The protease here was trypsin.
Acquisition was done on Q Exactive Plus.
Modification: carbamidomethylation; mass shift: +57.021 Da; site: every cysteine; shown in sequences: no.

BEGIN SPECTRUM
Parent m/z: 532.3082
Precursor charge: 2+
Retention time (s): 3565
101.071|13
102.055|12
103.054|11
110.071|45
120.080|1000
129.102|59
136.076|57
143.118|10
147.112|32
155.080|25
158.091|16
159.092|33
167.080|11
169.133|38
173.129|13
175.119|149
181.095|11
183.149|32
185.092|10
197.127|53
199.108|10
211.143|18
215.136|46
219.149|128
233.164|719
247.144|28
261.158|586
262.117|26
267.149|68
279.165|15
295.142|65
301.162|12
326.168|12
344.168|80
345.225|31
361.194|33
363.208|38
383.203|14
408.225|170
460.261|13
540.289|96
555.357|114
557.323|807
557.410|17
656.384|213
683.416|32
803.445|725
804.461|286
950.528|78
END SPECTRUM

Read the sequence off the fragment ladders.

Given a precursor m/z of 532.3082 and a charge of 2+, the neutral mass equals 1062.602 Da.

Here is the y series, read from the C-terminus and starting from water plus a proton (19.018):
y1 175.119: +156.101 = R
y2 361.194: +186.075 = W
y3 460.261: +99.067 = V
y4 557.323: +97.062 = P
y5 656.384: +99.061 = V
y6 803.445: +147.061 = F
y7 950.528: +147.083 = F
Delta mass, final y ion to intact peptide (MH+): 113.08 = L/I

b series, read from the N-terminus, starting from a proton (1.007):
b2 261.158: +260.151 = perhaps F + L/I (order unknown)
b3 408.225: +147.067 = F

The peptide in the match is LFFVPVWR, at 1062.601 Da by calculation. The ladders do not distinguish L from I.

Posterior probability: 0.99
Assignments:
175.119	y1
361.194	y2
460.261	y3
557.323	y4
279.165	y4^2+
656.384	y5
803.445	y6
950.528	y7
261.158	b2
408.225	b3
158.091	y1-NH3
344.168	y2-NH3
540.289	y4-NH3
233.164	a2
169.133	int(VP-CO)
197.127	int(VP)
219.149	int(FV-CO)
247.144	int(FV)
267.149	int(FF-CO)
295.142	int(FF)
383.203	int(PVW)
120.080	Imm-F
159.092	Imm-W